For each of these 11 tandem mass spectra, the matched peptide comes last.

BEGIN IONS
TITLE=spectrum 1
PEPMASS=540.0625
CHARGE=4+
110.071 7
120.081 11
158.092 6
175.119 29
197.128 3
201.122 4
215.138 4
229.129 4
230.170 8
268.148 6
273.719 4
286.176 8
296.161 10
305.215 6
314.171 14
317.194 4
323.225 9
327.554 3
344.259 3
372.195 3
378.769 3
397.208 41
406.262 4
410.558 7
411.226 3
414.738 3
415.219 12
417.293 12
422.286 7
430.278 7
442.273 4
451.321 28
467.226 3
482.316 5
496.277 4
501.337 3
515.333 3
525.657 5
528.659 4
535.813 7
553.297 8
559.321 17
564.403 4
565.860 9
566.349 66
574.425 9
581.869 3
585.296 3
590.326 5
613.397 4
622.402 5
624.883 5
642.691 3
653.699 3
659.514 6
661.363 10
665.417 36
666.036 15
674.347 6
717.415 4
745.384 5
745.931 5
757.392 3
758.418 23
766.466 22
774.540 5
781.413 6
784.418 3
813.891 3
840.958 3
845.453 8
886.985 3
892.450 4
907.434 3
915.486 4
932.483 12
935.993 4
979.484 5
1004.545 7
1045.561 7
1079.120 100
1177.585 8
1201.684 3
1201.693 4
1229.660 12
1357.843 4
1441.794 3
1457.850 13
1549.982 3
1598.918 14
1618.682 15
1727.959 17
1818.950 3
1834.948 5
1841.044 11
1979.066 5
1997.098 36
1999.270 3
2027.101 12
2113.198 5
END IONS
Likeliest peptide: [TMTpro]-SK[TMTpro]RPTSFADELAAR
Confidence: 99%
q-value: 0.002
Annotation: 120.081 [F immonium], 158.092 [y1-NH3], 175.119 [y1], 229.129 [y2-NH3], 305.215 [cleaved tag], 317.194 [y3], 327.554 [b3 3+], 430.278 [y4], 482.316 [b3-NH3 2+], 559.321 [y5], 624.883 [b6-NH3 2+], 674.347 [y6], 745.384 [y7], 892.450 [y8], 979.484 [y9], 1079.120 [precursor 2+], 1177.585 [y11], 1598.918 [b9], 1727.959 [b10], 1841.044 [b11]

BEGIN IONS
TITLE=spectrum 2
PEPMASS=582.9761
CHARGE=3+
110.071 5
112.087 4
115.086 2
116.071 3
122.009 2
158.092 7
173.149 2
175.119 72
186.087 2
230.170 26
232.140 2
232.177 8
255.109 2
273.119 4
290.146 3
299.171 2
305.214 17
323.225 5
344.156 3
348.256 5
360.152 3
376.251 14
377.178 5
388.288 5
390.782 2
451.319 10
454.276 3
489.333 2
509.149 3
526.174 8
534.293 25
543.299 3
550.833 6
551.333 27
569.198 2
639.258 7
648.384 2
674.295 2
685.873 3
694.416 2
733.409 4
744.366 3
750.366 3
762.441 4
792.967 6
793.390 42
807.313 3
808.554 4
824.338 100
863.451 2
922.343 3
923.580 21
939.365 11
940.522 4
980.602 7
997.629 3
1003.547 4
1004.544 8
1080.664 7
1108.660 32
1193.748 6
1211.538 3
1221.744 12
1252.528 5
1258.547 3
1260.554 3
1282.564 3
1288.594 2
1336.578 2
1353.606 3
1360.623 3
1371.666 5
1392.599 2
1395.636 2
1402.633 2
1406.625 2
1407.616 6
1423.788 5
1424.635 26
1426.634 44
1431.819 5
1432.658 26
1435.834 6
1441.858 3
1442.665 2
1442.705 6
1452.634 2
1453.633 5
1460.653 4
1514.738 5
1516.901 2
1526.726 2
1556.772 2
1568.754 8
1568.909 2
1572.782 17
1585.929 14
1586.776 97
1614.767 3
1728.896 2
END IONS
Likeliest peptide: [+304.2071]-AK[+304.2071]DGQIC[+45.9877]SDR
Confidence: 90%
Annotation: 112.087 [R-NH3 immonium], 158.092 [y1-NH3], 175.119 [y1], 273.119 [y2-NH3], 290.146 [y2], 299.171 [int. GQI], 305.214 [cleaved tag], 348.256 [a1], 360.152 [y3-NH3], 376.251 [b1], 377.178 [y3], 509.149 [y4-NH3], 526.174 [y4], 639.258 [y5], 685.873 [b7 2+], 807.313 [y7-NH3], 808.554 [b2], 824.338 [y7], 922.343 [y8-NH3], 923.580 [b3], 939.365 [y8], 980.602 [b4], 1080.664 [a5], 1108.660 [b5], 1193.748 [a6], 1221.744 [b6], 1371.666 [y9]

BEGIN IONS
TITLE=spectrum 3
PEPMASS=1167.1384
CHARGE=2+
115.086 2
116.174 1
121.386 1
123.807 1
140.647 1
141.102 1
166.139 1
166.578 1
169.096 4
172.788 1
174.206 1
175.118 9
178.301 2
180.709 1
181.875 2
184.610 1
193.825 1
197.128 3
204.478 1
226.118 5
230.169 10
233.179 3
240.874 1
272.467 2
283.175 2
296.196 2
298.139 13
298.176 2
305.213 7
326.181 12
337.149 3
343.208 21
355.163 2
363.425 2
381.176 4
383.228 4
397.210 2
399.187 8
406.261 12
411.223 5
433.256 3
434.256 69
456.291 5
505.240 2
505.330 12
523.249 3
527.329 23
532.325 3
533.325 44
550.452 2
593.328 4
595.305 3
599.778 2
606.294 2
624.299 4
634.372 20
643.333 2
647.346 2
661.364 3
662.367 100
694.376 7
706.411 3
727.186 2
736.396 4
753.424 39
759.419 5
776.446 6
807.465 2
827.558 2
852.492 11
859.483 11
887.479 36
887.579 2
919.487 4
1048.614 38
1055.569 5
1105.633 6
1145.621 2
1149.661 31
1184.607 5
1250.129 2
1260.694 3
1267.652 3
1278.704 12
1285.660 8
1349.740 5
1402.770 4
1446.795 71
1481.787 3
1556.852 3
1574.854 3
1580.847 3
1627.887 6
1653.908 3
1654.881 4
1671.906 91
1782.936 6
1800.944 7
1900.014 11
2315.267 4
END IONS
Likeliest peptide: [TMTpro]-EVEPQPAETPVVPEAIPAR
Confidence: 99%
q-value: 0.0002
Annotation: 141.102 [int. PA-CO], 169.096 [int. PA], 175.118 [y1], 197.128 [int. PV], 226.118 [int. PQ], 296.196 [int. PVV], 298.139 [int. PAE], 298.176 [int. TPV], 305.213 [cleaved tag], 326.181 [y3-NH3], 337.149 [int. EPQ-H2O], 343.208 [y3], 355.163 [int. EPQ], 397.210 [int. VPEA], 399.187 [int. PAET], 406.261 [a1], 411.223 [int. PEAI], 434.256 [b1], 456.291 [y4], 505.330 [a2], 523.249 [int. PQPAE], 527.329 [y5], 533.325 [b2], 593.328 [int. PVVPEA], 595.305 [int. PAETPV], 624.299 [int. PQPAET], 634.372 [a3], 662.367 [b3], 736.396 [y7-NH3], 753.424 [y7], 759.419 [b4], 852.492 [y8], 859.483 [a5], 887.479 [b5], 1048.614 [y10], 1055.569 [b7], 1149.661 [y11], 1184.607 [b8], 1260.694 [y12-H2O], 1267.652 [b9-H2O], 1278.704 [y12], 1285.660 [b9], 1349.740 [y13], 1446.795 [y14], 1481.787 [b11], 1556.852 [y15-H2O], 1574.854 [y15], 1580.847 [b12], 1653.908 [y16-H2O], 1654.881 [y16-NH3], 1671.906 [y16], 1782.936 [y17-H2O], 1800.944 [y17], 1900.014 [y18]

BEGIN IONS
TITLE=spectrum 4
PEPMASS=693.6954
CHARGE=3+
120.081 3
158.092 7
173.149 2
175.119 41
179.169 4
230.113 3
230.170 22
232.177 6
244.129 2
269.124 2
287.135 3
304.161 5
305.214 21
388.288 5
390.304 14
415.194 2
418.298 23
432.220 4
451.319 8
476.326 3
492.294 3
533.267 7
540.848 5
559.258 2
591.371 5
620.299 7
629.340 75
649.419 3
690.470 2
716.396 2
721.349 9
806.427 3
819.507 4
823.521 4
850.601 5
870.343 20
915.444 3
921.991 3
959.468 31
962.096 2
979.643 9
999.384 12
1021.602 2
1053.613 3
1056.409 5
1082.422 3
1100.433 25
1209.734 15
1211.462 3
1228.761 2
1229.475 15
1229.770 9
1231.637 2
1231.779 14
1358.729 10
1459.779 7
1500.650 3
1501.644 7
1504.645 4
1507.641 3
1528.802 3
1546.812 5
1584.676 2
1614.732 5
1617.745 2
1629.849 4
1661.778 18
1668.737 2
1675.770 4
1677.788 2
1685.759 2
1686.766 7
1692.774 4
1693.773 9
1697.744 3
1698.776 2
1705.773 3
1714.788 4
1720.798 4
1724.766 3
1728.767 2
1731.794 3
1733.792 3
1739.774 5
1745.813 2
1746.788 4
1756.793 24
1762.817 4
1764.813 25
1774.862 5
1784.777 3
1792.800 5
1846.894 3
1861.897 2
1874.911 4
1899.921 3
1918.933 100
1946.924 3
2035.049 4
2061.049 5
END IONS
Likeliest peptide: [+304.2071]-IK[+304.2071]ETEC[+45.9877]TSTQER
Confidence: 90%
Annotation: 158.092 [y1-NH3], 175.119 [y1], 287.135 [y2-NH3], 304.161 [y2], 305.214 [cleaved tag], 390.304 [a1], 415.194 [y3-NH3], 418.298 [b1], 432.220 [y3], 533.267 [y4], 540.848 [b4 2+], 620.299 [y5], 721.349 [y6], 850.601 [b2], 870.343 [y7], 979.643 [b3], 999.384 [y8], 1082.422 [y9-H2O], 1100.433 [y9], 1209.734 [b5], 1211.462 [y10-H2O], 1229.475 [y10], 1358.729 [b6], 1459.779 [b7], 1528.802 [b8-H2O], 1546.812 [b8], 1629.849 [b9-H2O], 1661.778 [y11]

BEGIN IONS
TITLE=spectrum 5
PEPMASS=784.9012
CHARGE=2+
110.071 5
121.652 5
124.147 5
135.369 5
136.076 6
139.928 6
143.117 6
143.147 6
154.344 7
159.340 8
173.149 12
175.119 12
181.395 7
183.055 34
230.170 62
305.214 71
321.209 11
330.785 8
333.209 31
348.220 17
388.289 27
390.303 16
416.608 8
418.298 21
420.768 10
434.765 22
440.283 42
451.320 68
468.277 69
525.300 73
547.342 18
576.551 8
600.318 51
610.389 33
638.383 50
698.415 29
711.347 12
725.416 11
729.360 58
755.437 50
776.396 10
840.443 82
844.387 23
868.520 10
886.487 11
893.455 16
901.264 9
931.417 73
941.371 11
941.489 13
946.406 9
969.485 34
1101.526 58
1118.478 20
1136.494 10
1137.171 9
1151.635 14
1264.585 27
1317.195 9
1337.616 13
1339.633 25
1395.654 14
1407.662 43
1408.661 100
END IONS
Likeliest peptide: [+304.2071]-YGISDEC[+45.9877]K[+304.2071]
Confidence: 90%
Annotation: 136.076 [Y immonium], 305.214 [cleaved tag], 440.283 [a1], 451.320 [y1], 468.277 [b1], 525.300 [b2], 600.318 [y2], 610.389 [a3], 638.383 [b3], 711.347 [y3-H2O], 725.416 [b4], 729.360 [y3], 776.396 [precursor-NH3 2+], 840.443 [b5], 844.387 [y4], 931.417 [y5], 941.489 [a6], 969.485 [b6], 1101.526 [y7], 1118.478 [b7]

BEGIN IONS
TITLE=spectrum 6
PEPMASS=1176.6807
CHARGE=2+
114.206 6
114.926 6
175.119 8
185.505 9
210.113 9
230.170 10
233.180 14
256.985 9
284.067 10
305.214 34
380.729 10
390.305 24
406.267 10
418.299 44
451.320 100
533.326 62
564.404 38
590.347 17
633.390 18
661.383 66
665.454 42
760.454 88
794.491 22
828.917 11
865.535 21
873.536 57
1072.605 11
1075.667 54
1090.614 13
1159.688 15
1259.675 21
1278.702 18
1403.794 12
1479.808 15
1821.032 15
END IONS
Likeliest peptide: [TMTpro]-IDGAVISESTPIAETIK[TMTpro]
Confidence: 99%
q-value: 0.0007
Annotation: 305.214 [cleaved tag], 390.305 [a1], 418.299 [b1], 451.320 [y1], 533.326 [b2], 564.404 [y2], 590.347 [b3], 633.390 [a4], 661.383 [b4], 665.454 [y3], 760.454 [b5], 794.491 [y4], 865.535 [y5], 873.536 [b6], 1075.667 [y7], 1159.688 [y8-NH3], 1259.675 [b10-H2O]

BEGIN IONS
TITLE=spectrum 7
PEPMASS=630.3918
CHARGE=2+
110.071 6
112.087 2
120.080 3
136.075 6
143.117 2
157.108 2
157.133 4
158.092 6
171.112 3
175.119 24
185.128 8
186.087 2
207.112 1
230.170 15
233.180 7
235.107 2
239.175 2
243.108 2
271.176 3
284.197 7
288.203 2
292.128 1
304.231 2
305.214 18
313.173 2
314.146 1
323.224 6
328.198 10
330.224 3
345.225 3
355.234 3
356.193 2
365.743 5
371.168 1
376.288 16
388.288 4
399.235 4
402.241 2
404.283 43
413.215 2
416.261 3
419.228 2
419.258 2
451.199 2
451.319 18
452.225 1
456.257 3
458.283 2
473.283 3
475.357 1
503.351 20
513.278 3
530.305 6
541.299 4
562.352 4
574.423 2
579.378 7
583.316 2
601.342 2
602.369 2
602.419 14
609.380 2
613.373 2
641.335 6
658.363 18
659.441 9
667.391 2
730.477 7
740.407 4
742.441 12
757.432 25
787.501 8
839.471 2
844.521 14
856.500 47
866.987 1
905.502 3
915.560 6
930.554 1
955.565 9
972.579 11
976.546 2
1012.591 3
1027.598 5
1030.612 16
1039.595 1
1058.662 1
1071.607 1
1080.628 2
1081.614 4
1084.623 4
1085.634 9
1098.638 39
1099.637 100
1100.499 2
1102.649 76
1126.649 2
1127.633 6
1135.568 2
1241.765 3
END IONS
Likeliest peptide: [TMTpro]-VALAAGQGIR
Confidence: 99%
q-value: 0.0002
Annotation: 112.087 [R-NH3 immonium], 157.108 [y1-H2O], 158.092 [y1-NH3], 175.119 [y1], 243.108 [int. GQG], 271.176 [y2-NH3], 288.203 [y2], 305.214 [cleaved tag], 314.146 [int. AGQG], 328.198 [y3-NH3], 345.225 [y3], 356.193 [int. GQGI], 376.288 [a1], 404.283 [b1], 456.257 [y4-NH3], 473.283 [y4], 513.278 [y5-NH3], 530.305 [y5], 601.342 [y6], 659.441 [b4], 730.477 [b5], 787.501 [b6], 839.471 [y9-NH3], 856.500 [y9], 915.560 [b7], 972.579 [b8]

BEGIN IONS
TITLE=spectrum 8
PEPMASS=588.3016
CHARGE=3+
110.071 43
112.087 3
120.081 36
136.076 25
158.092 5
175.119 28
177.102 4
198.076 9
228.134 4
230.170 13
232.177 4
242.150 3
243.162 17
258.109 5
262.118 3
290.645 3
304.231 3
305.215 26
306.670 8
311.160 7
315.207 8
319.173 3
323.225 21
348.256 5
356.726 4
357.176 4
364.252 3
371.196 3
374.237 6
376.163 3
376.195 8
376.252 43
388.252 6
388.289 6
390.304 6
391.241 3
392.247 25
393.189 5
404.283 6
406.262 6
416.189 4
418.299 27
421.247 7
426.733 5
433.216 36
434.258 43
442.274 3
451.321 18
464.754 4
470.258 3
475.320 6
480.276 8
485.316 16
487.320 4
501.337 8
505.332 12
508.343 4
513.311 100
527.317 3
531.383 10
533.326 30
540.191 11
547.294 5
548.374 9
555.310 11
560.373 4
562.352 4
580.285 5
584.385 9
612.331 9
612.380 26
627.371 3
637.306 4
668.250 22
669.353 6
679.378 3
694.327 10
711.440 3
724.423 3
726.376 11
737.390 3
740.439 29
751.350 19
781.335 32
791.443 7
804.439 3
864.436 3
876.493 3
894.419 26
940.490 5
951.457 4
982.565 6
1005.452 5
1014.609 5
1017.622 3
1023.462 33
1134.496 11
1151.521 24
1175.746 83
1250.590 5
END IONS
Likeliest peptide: [+304.2071]-AHVQELLQC[+45.9877]SER
Confidence: 90%
Annotation: 110.071 [H immonium], 112.087 [R-NH3 immonium], 158.092 [y1-NH3], 175.119 [y1], 305.215 [cleaved tag], 348.256 [a1], 357.176 [int. VQE], 371.196 [int. QEL], 376.252 [b1], 426.733 [b5-NH3 2+], 485.316 [a2], 513.311 [b2], 540.191 [y4], 584.385 [a3], 612.380 [b3], 668.250 [y5], 694.327 [y11 2+], 740.439 [b4], 781.335 [y6], 894.419 [y7], 982.565 [b6], 1005.452 [y8-H2O], 1023.462 [y8], 1134.496 [y9-NH3], 1151.521 [y9], 1250.590 [y10]

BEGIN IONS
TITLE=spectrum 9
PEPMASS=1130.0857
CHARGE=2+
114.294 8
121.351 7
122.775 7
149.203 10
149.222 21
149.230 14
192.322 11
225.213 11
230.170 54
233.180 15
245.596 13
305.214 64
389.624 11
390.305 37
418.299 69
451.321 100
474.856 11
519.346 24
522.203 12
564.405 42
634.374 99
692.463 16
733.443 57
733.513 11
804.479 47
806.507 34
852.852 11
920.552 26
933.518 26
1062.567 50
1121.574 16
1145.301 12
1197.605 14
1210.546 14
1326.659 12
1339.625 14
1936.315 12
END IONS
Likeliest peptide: [+304.2071]-LTDVAEEC[+45.9877]QNNQLK[+304.2071]
Confidence: 90%
Annotation: 305.214 [cleaved tag], 390.305 [a1], 418.299 [b1], 451.321 [y1], 519.346 [b2], 564.405 [y2], 634.374 [b3], 692.463 [y3], 733.443 [b4], 804.479 [b5], 806.507 [y4], 920.552 [y5], 933.518 [b6], 1062.567 [b7], 1121.574 [precursor-NH3 2+], 1197.605 [y7], 1326.659 [y8], 1339.625 [b9]

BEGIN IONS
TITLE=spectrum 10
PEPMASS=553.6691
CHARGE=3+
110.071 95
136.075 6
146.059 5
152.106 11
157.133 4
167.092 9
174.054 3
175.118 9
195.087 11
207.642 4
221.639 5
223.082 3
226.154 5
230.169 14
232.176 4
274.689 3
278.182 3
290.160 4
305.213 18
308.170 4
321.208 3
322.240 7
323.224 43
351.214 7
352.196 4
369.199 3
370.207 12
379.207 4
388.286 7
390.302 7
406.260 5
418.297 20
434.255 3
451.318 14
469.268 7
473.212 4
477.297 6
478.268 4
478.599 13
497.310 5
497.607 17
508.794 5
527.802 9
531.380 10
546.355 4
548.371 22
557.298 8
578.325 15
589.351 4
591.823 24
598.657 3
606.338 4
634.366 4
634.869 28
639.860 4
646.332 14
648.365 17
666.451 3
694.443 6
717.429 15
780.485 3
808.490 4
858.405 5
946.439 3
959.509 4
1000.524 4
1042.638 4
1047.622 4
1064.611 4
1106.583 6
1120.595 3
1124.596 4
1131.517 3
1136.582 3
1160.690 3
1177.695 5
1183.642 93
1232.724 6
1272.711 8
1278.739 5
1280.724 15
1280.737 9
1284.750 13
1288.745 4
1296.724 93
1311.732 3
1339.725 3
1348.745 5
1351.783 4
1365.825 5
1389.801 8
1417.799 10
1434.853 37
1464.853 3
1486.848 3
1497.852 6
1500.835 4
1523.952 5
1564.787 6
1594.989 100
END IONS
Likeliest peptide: [TMTpro]-ILYNM[Oxidation]RPK[TMTpro]
Confidence: 90%
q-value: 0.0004
Annotation: 136.075 [Y immonium], 274.689 [y2 2+], 305.213 [cleaved tag], 390.302 [a1], 418.297 [b1], 451.318 [y1], 531.380 [b2], 548.371 [y2], 666.451 [a3], 694.443 [b3], 780.485 [a4], 808.490 [b4], 1047.622 [b6-CH4SO], 1064.611 [y6-CH4SO], 1177.695 [y7-CH4SO]

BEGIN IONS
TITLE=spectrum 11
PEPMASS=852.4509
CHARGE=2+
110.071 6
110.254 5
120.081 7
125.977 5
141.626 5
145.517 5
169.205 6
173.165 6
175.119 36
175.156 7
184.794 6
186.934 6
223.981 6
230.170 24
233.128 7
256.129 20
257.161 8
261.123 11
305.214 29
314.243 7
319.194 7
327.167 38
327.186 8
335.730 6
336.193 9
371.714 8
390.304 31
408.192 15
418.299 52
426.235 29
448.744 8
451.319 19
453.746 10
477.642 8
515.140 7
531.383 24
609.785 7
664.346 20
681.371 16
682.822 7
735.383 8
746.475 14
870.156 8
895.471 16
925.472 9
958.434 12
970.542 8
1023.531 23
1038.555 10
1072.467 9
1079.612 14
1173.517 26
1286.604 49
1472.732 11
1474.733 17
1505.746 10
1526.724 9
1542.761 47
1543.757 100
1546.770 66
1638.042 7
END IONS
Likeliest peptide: [+304.2071]-ILTNC[+45.9877]QPYFVR
Confidence: 90%
Annotation: 120.081 [F immonium], 175.119 [y1], 257.161 [y2-NH3], 305.214 [cleaved tag], 390.304 [a1], 408.192 [int. PYF], 418.299 [b1], 531.383 [b2], 664.346 [y5-NH3], 681.371 [y5], 746.475 [b4], 895.471 [b5], 958.434 [y7], 1023.531 [b6], 1072.467 [y8], 1173.517 [y9], 1286.604 [y10]

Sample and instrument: The biological source of the sample is Mus musculus. Tissue pulverised in liquid nitrogen; whole-tissue lysate in Laemmli buffer or low-soluble fraction after SDS/water washes; S-Trap trypsin digestion, TMT16plex labelling, high-pH RP fractionation; nano-LC C18 on Orbitrap Fusion Lumos, positive DDA. Digestion protease: trypsin. Acquisition instrument: Orbitrap Fusion Lumos.